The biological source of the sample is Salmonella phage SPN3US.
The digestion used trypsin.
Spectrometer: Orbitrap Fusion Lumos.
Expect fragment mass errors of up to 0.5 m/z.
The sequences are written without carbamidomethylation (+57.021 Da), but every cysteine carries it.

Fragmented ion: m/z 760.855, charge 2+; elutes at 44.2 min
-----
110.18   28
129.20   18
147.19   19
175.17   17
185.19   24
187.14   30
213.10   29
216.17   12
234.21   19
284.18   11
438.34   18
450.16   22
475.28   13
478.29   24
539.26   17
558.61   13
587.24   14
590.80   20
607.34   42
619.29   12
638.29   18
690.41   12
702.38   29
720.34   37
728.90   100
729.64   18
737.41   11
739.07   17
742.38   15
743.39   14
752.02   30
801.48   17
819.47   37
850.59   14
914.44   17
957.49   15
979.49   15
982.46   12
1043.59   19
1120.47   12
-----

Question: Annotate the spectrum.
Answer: 147.19 y1 +K, 234.21 y2 +S, 438.34 y4 +GM(+15.99), 539.26 y5 +T, 702.38 y6 +Y, 801.48 y7 +V, 914.44 y8 +L, 1043.59 y9 +E, 590.80 y10 2+ +H, 619.29 y11 2+ +G, 690.41 y13 2+ +AA, 213.10 b2 +(+26.02)-DA, 284.18 b3 +A, 478.29 b5 +GH, 607.34 b6 +E, 720.34 b7 +L, 819.47 b8 +V, 982.46 b9 +Y, 129.20 y1-H2O, 216.17 y2-H2O, 185.19 a2, 752.02 prec-H2O 2+, 110.18 imm H

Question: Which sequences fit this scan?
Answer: (+26.02)-DAAGHELVYTGM(+15.99)SK (probable)

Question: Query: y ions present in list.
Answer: y1, y2, y4, y5, y6, y7, y8, y9, y10, y11 and y13.

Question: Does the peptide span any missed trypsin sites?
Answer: No site was missed.

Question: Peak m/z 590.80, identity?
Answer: At m/z 590.80 the ion is y10 2+, which denotes the last 10 residues (HELVYTGMSK), charge 2+.